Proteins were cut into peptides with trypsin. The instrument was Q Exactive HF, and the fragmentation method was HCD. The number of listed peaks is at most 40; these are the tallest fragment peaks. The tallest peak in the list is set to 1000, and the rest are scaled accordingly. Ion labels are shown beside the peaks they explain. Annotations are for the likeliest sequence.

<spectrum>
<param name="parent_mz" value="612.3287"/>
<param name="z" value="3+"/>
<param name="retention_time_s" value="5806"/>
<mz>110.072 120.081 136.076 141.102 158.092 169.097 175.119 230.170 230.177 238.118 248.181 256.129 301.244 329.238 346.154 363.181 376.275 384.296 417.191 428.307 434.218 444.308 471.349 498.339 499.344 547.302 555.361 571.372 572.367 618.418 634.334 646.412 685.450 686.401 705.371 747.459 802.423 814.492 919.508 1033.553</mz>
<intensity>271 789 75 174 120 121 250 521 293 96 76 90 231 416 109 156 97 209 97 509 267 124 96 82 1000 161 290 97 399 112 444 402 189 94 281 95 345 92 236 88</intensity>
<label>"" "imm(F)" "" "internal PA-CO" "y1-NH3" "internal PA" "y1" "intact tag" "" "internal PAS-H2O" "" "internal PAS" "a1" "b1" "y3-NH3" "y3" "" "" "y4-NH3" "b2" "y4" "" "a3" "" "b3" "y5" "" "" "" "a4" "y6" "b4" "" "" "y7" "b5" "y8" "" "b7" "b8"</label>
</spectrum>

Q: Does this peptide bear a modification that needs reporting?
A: Yes. Mods: a TMT 6/10/11-plex tag on the N-terminus.

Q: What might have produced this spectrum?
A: [TMT6plex]-VVAFTGDNPASLAGMR
Conf.: very high

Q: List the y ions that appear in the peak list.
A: y1, y3, y4, y5, y6, y7 and y8.